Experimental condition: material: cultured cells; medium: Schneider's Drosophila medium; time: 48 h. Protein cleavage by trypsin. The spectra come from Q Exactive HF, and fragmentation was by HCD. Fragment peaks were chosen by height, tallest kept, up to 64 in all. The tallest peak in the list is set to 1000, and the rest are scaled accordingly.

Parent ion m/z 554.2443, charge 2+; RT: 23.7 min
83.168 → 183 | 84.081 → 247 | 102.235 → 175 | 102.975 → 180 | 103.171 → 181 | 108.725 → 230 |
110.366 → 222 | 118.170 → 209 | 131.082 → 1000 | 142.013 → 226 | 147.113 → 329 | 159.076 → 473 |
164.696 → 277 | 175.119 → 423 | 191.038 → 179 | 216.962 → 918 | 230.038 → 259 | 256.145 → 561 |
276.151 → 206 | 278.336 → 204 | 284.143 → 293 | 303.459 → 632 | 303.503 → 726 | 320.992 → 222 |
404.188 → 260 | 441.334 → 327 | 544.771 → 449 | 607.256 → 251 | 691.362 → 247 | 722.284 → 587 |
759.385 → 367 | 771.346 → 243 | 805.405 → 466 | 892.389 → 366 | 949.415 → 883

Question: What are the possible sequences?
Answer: SAGGLDSDEEK (99%)

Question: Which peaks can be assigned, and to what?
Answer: 147.11 (y1), 607.26 (y5), 722.28 (y6), 892.39 (y8), 949.42 (y9), 159.08 (b2), 131.08 (a2), 84.08 (immonium K-NH3)